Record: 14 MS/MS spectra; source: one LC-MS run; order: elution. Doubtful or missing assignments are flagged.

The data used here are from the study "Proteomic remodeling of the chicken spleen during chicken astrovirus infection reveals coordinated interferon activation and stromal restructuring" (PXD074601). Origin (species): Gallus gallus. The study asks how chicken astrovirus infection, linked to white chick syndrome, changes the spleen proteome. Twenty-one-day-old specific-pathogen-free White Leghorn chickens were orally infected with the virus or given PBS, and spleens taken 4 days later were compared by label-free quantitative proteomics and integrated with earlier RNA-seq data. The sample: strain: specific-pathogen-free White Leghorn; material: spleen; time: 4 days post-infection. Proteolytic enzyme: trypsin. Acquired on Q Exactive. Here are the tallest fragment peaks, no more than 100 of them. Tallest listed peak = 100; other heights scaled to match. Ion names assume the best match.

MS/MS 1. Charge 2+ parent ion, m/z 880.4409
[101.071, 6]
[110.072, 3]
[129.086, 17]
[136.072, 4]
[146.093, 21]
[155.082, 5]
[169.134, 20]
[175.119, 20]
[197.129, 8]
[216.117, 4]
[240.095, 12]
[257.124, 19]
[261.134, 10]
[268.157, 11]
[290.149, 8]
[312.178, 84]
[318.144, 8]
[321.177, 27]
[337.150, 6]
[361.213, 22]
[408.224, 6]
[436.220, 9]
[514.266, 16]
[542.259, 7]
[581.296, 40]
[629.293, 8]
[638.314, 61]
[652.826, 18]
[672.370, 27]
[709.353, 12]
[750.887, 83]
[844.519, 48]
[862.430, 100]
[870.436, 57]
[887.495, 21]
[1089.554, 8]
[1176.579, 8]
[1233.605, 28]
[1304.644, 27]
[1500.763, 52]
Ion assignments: 175.12: y1 | 672.37: y6 | 887.50: y8 | 1089.55: y10 | 1176.58: y11 | 1233.61: y12 | 1304.64: y13 | 652.83: y13²⁺ | 1500.76: y15 | 750.89: y15²⁺ | 257.12: b2 | 240.10: b2-NH3 | 337.15: b3-NH3 | 436.22: b4-NH3 | 101.07: a1 | 870.44: prec-NH3²⁺ | 169.13: internal-PV-CO | 197.13: internal-PV
Proposed sequence: QQPVAGSSDSKPVDVSR selected as M+3
ID confidence: doubtful
Close rivals: Q(deam)QPVAGSSDSKPVDVSR selected as M+2, doubtful; QQ(deam)PVAGSSDSKPVDVSR selected as M+2, doubtful

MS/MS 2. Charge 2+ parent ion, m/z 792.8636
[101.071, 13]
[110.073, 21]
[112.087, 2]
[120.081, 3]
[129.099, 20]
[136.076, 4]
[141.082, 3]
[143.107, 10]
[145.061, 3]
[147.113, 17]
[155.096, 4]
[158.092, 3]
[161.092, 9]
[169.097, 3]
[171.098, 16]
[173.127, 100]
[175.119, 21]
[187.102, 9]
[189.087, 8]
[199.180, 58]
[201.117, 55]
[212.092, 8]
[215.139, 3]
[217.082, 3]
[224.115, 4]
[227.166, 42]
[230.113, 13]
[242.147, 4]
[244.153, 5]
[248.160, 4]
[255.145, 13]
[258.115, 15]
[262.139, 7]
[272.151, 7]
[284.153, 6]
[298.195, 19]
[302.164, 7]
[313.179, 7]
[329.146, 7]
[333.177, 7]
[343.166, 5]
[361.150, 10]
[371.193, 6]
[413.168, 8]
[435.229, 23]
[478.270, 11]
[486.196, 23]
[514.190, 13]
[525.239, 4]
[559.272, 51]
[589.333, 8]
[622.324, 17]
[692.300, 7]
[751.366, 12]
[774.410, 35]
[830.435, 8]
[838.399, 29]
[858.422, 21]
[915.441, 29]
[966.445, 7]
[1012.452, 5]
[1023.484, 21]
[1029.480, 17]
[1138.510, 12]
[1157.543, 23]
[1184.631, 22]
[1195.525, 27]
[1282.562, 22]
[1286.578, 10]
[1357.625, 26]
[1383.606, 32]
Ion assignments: 147.11: y1 | 478.27: y4 | 622.32: y6 | 751.37: y7 | 838.40: y8 | 1023.48: y10 | 1138.51: y11 | 1195.53: y12 | 1282.56: y13 | 1383.61: y14 | 371.19: b4-H2O | 173.13: a2 | 101.07: imm. Q
Proposed sequence: TVTSGDGQSEGSSLMK selected as M+1
ID confidence: confident

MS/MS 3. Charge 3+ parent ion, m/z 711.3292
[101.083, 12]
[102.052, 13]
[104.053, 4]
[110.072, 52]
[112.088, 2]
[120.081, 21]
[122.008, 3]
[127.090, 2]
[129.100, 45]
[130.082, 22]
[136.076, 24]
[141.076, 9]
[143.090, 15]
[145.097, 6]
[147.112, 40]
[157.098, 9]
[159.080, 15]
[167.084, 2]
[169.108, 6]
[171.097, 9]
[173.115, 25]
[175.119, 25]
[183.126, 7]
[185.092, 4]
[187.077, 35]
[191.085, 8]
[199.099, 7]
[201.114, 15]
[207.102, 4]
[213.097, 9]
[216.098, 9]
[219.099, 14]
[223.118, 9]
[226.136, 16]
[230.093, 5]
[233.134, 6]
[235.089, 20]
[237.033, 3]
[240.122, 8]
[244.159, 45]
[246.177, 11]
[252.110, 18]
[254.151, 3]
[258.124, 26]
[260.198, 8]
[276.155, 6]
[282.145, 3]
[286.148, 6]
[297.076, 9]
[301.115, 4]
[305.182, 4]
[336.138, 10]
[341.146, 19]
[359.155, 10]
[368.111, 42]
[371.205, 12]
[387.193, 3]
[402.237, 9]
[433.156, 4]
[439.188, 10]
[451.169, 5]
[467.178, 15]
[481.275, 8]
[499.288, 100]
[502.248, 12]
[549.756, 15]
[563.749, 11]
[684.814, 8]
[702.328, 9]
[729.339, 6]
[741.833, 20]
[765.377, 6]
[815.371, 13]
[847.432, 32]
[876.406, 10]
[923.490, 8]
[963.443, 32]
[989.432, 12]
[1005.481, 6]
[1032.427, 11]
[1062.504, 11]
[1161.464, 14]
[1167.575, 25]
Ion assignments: 147.11: y1 | 276.16: y2 | 502.25: y4 | 1005.48: y8 | 815.37: b7 | 989.43: b9 | 563.75: b10²⁺ | 684.81: b12²⁺ | 741.83: b13²⁺ | 191.09: a2 | 104.05: imm. M | 110.07: imm. H | 112.09: imm. R-NH3 | 120.08: imm. F
Proposed sequence: SMVDRPESSHLENFPEEK selected as M+1
ID confidence: fairly confident

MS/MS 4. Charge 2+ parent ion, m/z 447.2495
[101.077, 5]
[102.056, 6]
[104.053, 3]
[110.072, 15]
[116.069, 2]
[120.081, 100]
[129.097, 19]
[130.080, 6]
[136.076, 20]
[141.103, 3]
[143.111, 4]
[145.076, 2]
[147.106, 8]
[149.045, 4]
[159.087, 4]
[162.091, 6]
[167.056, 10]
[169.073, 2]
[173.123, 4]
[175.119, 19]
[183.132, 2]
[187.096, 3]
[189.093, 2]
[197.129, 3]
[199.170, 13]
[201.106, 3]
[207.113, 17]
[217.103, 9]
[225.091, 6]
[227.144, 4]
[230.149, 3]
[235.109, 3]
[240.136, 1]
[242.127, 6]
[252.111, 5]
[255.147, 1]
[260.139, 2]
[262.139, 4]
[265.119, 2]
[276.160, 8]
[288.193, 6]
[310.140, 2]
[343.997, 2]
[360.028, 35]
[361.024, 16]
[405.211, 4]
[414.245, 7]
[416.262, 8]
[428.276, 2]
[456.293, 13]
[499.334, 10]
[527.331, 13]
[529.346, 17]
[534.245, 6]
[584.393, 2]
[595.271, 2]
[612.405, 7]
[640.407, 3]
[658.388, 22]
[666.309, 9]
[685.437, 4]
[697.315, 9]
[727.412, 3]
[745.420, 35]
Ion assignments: 175.12: y1 | 416.26: y3 | 529.35: y4 | 658.39: y5 | 745.42: y6 | 235.11: b2 | 727.41: y6-H2O | 207.11: a2 | 102.06: imm. E | 120.08: imm. F
Proposed sequence: FSEIQIR selected as M+1
ID confidence: fairly confident

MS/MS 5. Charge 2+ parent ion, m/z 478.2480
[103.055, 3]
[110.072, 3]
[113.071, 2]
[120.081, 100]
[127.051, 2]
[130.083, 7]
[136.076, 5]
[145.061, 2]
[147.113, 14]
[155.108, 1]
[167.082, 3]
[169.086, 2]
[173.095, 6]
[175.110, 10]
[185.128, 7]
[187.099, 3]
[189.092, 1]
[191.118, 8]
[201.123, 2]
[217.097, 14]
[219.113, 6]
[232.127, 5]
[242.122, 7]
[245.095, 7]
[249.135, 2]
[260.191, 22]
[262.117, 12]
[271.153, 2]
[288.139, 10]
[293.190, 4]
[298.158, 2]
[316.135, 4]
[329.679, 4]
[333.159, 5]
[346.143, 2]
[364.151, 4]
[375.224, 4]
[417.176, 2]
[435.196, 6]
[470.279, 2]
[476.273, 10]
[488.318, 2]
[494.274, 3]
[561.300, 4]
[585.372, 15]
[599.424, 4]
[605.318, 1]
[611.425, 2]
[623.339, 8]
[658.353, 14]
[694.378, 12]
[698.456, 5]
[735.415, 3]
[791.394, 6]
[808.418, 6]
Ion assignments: 147.11: y1 | 375.22: y3 | 476.27: y4 | 623.34: y5 | 694.38: y6 | 808.42: y7 | 262.12: b2 | 333.16: b3 | 791.39: y7-NH3 | 245.10: b2-NH3 | 316.14: b3-NH3 | 191.12: internal-AF-CO | 219.11: internal-AF | 364.15: internal-FTD | 120.08: imm. F
Proposed sequence: FNAFTDLK
ID confidence: confident

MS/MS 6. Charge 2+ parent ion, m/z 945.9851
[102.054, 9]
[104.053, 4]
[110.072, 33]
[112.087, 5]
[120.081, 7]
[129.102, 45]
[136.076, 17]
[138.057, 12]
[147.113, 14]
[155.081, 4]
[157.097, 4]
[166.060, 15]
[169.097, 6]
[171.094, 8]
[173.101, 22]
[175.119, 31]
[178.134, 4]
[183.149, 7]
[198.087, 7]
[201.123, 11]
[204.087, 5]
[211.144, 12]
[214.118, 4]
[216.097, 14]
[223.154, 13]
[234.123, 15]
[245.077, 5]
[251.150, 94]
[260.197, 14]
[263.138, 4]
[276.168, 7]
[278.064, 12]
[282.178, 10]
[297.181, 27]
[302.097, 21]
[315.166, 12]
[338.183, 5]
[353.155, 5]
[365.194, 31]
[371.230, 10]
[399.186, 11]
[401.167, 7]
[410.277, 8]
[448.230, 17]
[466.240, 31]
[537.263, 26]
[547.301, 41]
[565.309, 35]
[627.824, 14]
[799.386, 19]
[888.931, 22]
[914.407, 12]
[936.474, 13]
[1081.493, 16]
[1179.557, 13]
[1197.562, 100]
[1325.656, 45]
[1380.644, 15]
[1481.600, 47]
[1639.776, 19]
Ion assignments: 147.11: y1 | 260.20: y2 | 799.39: y6 | 914.41: y7 | 1197.56: y10 | 1325.66: y11 | 888.93: y15²⁺ | 251.15: b2 | 365.19: b3 | 466.24: b4 | 565.31: b5 | 627.82: b11²⁺ | 129.10: y1-H2O | 371.23: y3-NH3 | 1179.56: y10-H2O | 448.23: b4-H2O | 547.30: b5-H2O | 223.15: a2 | 936.47: prec-H2O²⁺ | 198.09: internal-NT-H2O | 201.12: internal-TV | 216.10: internal-NT | 263.14: internal-YV | 278.06: internal-C(mmts)Q | 315.17: internal-NTV | 353.16: internal-HNT | 399.19: internal-PSVD | 110.07: imm. H | 136.08: imm. Y
Proposed sequence: LHNTVKPSVDYVC(mmts)QLK selected as M+1
ID confidence: confident

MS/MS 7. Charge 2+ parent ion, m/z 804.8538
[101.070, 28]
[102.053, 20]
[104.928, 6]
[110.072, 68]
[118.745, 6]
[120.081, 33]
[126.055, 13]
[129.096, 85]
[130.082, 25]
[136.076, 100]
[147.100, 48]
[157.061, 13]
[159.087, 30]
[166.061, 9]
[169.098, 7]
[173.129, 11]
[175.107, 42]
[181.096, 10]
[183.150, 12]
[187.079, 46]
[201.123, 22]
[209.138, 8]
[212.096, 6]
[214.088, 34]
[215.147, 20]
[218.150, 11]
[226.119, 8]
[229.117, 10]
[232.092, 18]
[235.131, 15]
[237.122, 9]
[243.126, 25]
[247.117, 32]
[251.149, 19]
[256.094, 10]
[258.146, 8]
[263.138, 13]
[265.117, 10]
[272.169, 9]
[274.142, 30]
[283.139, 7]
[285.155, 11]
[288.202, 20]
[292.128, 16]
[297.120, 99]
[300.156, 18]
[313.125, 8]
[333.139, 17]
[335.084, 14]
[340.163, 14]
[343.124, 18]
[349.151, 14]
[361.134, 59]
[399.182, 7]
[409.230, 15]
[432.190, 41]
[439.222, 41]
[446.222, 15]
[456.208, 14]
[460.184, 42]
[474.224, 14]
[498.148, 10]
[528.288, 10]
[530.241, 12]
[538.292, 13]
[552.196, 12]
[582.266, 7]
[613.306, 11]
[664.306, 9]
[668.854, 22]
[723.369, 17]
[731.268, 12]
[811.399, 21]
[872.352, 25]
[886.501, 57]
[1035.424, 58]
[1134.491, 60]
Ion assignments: 439.22: y3 | 538.29: y4 | 723.37: y6 | 872.35: y7 | 1035.42: y8 | 1134.49: y9 | 232.09: b3 | 361.13: b4 | 474.22: b5 | 258.15: y2-H2O | 157.06: b2-H2O | 343.12: b4-H2O | 456.21: b5-H2O | 333.14: a4 | 446.22: a5 | 285.16: internal-GQV | 300.16: internal-GEI | 335.08: internal-C(mmts)GQ | 498.15: internal-YC(mmts)GQ | 101.07: imm. Q | 102.05: imm. E | 136.08: imm. Y
Proposed sequence: SSGEIVYC(mmts)GQVYEK selected as M+1
ID confidence: fairly confident

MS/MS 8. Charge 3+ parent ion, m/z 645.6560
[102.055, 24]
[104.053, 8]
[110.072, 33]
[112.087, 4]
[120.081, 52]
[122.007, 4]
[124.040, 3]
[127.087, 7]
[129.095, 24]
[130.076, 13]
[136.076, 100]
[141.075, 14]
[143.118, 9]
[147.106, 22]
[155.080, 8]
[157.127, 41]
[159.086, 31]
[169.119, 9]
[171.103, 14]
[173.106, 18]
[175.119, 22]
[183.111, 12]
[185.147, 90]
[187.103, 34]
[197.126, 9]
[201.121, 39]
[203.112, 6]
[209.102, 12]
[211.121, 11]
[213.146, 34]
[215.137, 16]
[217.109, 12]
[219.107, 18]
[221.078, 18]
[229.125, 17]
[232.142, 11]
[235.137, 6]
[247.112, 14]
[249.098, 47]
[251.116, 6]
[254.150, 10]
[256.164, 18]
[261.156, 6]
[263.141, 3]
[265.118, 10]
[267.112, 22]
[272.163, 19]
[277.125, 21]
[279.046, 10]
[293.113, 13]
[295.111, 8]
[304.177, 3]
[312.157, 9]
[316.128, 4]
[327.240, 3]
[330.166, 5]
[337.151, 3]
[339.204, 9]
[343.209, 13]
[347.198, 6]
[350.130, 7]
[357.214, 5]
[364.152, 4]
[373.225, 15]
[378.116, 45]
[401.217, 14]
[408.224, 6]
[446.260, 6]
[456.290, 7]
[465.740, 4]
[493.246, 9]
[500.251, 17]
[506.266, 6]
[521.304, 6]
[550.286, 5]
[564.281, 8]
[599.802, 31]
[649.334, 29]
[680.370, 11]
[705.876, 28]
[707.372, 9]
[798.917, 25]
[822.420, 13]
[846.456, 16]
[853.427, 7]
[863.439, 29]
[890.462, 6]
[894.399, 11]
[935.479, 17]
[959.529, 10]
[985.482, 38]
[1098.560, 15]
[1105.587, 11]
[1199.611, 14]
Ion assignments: 175.12: y1 | 343.21: y3 | 456.29: y4 | 822.42: y7 | 985.48: y8 | 493.25: y8²⁺ | 1098.56: y9 | 1199.61: y10 | 350.13: b3 | 102.06: imm. E | 110.07: imm. H | 112.09: imm. R-NH3 | 136.08: imm. Y
Proposed sequence: GEYEAALTIYDNHIAPR selected as M+2
ID confidence: fairly confident

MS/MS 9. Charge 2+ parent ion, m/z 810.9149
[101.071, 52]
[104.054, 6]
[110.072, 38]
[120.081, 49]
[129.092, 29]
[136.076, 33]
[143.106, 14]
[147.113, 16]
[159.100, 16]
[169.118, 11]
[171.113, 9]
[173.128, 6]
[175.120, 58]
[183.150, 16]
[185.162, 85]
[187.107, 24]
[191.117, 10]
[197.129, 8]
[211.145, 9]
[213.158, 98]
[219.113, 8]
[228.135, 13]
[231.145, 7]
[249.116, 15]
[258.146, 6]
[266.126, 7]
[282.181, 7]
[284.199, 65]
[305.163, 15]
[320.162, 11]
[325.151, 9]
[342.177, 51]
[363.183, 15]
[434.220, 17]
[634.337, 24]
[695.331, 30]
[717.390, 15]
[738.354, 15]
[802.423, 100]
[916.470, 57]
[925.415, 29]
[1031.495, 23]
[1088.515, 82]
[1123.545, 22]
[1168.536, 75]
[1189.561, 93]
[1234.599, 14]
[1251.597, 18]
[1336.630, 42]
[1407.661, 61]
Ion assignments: 175.12: y1 | 363.18: y3 | 434.22: y4 | 634.34: y6 | 802.42: y8 | 916.47: y9 | 1031.50: y10 | 1088.52: y11 | 1189.56: y12 | 1336.63: y13 | 1407.66: y14 | 213.16: b2 | 284.20: b3 | 695.33: y14-H2O²⁺ | 185.16: a2 | 171.11: internal-VA | 191.12: internal-AF-CO | 219.11: internal-AF | 320.16: internal-AFT | 104.05: imm. M | 120.08: imm. F
Proposed sequence: IVAFTGDNPASLAGMR selected as M+1
ID confidence: confident

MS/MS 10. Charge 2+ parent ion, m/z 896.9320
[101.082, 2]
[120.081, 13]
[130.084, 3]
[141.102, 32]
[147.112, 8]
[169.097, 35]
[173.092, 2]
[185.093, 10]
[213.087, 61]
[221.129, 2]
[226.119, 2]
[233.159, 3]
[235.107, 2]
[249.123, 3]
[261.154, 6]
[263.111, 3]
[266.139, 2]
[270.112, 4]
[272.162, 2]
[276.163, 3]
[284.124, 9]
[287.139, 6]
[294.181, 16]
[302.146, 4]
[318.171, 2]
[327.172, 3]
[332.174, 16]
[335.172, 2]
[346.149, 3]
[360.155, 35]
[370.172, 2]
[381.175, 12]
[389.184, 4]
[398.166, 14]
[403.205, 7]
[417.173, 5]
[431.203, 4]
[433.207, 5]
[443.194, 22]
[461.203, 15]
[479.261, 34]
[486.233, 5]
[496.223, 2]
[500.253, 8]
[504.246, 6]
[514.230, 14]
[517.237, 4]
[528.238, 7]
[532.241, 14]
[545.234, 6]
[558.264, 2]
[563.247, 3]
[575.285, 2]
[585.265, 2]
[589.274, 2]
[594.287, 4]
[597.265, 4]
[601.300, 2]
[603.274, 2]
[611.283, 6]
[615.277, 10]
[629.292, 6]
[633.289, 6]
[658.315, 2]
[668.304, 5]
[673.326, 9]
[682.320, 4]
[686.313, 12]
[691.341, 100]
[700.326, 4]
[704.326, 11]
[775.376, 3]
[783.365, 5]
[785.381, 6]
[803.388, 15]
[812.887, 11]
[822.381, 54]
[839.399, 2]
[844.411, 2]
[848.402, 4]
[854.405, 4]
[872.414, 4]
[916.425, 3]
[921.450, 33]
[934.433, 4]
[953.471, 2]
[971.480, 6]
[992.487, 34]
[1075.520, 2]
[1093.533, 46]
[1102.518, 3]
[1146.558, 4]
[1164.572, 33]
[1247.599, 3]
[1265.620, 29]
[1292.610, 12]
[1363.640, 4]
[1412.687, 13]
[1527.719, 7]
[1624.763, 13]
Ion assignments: 147.11: y1 | 294.18: y2 | 479.26: y4 | 594.29: y5 | 691.34: y6 | 822.38: y7 | 921.45: y8 | 992.49: y9 | 1093.53: y10 | 1164.57: y11 | 1265.62: y12 | 1412.69: y13 | 1527.72: y14 | 1624.76: y15 | 812.89: y15²⁺ | 848.40: y16²⁺ | 169.10: b2 | 381.18: b4 | 629.29: b6 | 700.33: b7 | 872.41: b9 | 971.48: b10 | 1102.52: b11 | 673.33: y6-H2O | 1075.52: y10-H2O | 1146.56: y11-H2O | 1247.60: y12-H2O | 839.40: y16-H2O²⁺ | 611.28: b6-H2O | 682.32: b7-H2O | 783.37: b8-H2O | 854.41: b9-H2O | 953.47: b10-H2O | 141.10: a2 | 601.30: a6 | 173.09: internal-TA | 185.09: internal-PD-CO | 213.09: internal-PD | 221.13: internal-FT-CO | 249.12: internal-FT | 272.16: internal-TAV | 284.12: internal-APD | 360.16: internal-PDF | 398.17: internal-PDGQ | 443.19: internal-VMPD | 461.20: internal-PDFT | 532.24: internal-PDFTA | 545.23: internal-PDGQF | 633.29: internal-PDFTAT | 120.08: imm. F
Proposed sequence: PAPDFTATAVMPDGQFK
ID confidence: confident

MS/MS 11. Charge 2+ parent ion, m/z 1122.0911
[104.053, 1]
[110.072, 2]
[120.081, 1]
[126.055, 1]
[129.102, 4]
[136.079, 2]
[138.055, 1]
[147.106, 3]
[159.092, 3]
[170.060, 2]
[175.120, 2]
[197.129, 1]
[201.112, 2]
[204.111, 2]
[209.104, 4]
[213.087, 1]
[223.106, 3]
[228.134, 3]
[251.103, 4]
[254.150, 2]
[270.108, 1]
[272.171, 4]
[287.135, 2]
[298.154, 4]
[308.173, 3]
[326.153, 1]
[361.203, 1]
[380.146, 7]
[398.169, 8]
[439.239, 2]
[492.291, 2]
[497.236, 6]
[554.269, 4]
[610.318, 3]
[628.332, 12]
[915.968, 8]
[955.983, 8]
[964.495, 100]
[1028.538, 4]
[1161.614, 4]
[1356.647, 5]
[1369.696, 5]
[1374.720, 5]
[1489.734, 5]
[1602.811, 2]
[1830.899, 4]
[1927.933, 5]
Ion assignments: 175.12: y1 | 272.17: y2 | 1161.61: y9 | 1374.72: y11 | 1489.73: y12 | 1602.81: y13 | 1830.90: y15 | 915.97: y15²⁺ | 964.50: y16²⁺ | 1028.54: y17²⁺ | 955.98: y16-NH3²⁺ | 298.15: b2-NH3 | 326.15: internal-PPM | 439.24: internal-PPMI | 104.05: imm. M | 159.09: imm. W
Proposed sequence: WKPPMIDNVNYQGIWKPR selected as M+1
ID confidence: fairly confident

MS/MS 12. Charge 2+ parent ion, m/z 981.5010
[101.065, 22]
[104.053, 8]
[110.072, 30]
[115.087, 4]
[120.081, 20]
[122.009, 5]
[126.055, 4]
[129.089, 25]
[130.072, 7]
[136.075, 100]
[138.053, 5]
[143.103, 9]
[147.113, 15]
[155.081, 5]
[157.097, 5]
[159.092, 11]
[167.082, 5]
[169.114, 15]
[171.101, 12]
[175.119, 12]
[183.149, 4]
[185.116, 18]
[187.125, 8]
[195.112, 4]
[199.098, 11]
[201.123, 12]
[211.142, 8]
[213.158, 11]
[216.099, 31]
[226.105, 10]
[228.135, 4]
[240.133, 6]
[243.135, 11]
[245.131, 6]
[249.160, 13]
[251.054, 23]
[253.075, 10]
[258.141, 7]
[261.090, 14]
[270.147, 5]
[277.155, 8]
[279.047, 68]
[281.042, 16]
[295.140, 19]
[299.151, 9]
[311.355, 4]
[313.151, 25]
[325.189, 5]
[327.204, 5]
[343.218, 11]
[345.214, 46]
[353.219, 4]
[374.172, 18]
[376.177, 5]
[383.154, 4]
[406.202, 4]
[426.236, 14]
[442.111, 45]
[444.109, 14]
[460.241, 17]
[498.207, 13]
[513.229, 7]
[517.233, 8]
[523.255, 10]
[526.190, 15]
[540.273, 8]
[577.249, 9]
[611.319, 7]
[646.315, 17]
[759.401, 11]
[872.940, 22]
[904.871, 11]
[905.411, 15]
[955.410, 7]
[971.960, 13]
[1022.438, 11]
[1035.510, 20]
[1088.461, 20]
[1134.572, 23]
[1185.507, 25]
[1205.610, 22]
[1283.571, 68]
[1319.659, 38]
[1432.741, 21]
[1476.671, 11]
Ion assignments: 147.11: y1 | 345.21: y3 | 460.24: y4 | 646.32: y5 | 759.40: y6 | 1035.51: y8 | 1134.57: y9 | 1205.61: y10 | 1319.66: y11 | 1432.74: y12 | 872.94: y15²⁺ | 216.10: b2 | 313.15: b3 | 327.20: y3-H2O | 295.14: b3-H2O | 383.15: b4-NH3 | 426.24: internal-PSQL | 540.27: internal-PSQLN | 120.08: imm. F | 159.09: imm. W
Proposed sequence: TNPSQLNAVEFLWDPTK selected as M+2
ID confidence: confident

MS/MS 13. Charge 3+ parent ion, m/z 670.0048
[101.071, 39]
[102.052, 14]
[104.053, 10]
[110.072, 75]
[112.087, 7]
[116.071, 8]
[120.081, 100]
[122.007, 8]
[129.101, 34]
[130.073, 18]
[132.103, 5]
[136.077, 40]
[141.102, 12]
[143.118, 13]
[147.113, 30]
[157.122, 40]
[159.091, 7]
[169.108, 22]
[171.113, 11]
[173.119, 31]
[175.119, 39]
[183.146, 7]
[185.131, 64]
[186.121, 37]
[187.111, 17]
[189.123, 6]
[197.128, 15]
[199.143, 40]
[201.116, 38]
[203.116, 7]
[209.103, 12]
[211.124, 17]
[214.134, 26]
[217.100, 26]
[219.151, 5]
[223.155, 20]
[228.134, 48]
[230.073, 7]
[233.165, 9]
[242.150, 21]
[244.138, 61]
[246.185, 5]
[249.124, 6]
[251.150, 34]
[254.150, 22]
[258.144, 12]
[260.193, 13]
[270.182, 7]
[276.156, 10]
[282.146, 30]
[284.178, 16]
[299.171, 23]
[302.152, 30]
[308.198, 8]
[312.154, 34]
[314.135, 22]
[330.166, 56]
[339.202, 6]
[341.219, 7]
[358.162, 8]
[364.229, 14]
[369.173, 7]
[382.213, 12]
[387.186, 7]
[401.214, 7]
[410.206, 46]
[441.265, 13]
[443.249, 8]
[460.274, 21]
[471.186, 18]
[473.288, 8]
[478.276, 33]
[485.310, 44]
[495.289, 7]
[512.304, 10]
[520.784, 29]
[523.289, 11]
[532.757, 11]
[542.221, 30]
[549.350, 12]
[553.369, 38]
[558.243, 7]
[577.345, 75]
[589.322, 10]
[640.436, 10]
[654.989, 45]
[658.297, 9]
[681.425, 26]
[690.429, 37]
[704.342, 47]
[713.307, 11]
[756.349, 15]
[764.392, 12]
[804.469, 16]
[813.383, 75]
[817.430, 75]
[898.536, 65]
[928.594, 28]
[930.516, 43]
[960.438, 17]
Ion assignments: 175.12: y1 | 471.19: y3 | 542.22: y4 | 756.35: y6 | 813.38: y7 | 960.44: y8 | 251.15: b2 | 364.23: b3 | 478.28: b4 | 577.35: b5 | 690.43: b6 | 804.47: b7 | 460.27: b4-H2O | 223.16: a2 | 549.35: a5 | 341.22: internal-LLN | 110.07: imm. H | 112.09: imm. R-NH3 | 120.08: imm. F
Proposed sequence: HLLNVINENFGTLAFC(mmts)R selected as M+1
ID confidence: confident

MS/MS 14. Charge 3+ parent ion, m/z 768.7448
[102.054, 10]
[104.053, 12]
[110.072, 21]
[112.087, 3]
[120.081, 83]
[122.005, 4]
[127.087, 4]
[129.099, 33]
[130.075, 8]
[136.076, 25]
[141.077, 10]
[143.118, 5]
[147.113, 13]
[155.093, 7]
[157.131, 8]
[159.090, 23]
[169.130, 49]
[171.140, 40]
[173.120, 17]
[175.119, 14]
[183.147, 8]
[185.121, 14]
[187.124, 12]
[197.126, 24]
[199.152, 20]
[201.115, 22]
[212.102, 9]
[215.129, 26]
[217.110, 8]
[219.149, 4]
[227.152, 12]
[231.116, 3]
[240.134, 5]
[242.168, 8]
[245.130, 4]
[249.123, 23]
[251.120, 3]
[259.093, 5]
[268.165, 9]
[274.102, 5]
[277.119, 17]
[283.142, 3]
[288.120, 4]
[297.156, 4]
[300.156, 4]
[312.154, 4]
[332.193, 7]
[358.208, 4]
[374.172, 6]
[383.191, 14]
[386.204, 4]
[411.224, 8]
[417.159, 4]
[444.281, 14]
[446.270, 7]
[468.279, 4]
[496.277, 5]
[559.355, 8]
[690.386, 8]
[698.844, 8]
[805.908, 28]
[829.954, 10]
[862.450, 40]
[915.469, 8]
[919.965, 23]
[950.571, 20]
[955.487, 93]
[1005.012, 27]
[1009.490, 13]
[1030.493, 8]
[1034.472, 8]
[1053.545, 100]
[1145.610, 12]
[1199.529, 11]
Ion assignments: 175.12: y1 | 446.27: y4 | 559.36: y5 | 698.84: y12²⁺ | 805.91: y14²⁺ | 862.45: y15²⁺ | 919.97: y16²⁺ | 955.49: y17²⁺ | 1005.01: y18²⁺ | 1053.55: y19²⁺ | 215.13: y4-NH3²⁺ | 268.17: internal-PVA | 300.16: internal-ADI | 383.19: internal-PVAD | 496.28: internal-PVADI | 102.05: imm. E | 112.09: imm. R-NH3 | 120.08: imm. F
Proposed sequence: VVPVADIITPNQFEAELLTGR with a sodium ion in place of a proton (+21.982 Da); the site is not settled
ID confidence: fairly confident